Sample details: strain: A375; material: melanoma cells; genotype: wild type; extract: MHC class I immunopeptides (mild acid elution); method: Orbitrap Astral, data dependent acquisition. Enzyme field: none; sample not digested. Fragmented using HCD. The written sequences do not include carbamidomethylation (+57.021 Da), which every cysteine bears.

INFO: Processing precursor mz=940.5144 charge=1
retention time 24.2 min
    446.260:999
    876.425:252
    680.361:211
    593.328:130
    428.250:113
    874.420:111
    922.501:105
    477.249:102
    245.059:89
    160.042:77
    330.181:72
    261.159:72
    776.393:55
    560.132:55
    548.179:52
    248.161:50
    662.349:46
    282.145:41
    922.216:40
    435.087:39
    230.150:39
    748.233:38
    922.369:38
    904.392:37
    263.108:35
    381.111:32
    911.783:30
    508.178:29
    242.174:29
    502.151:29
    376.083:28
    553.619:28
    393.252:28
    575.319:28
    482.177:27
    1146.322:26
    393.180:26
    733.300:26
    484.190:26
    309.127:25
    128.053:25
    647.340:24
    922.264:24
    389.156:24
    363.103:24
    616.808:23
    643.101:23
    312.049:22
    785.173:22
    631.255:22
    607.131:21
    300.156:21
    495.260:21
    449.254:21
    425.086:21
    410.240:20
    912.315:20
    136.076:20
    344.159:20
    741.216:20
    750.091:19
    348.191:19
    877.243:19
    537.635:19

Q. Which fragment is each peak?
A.
446.260	y4
680.361	y6
593.328	y5
428.250	y4-H2O
922.501	precursor-H2O
477.249	b4-H2O
261.159	b2
776.393	b7-H2O
248.161	y2
662.349	y6-H2O
282.145	int. PTT-H2O
230.150	y2-H2O
575.319	y5-H2O
300.156	int. PTT
495.260	b4
348.191	b3

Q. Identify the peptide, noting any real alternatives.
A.
1) FLSFPTTK - 98%

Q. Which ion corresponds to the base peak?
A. m/z 446.260 = y4; the last 4 residues (PTTK), charge 1+.

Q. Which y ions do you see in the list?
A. y2, y4, y5 and y6.

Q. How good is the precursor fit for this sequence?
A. The calculated m/z is 940.5138, so the error is +0.6 ppm.

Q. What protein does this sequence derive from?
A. Hemoglobin subunit alpha (HBA1, P69905), residues 34 to 41 (not unique: other genes encoding it, 1).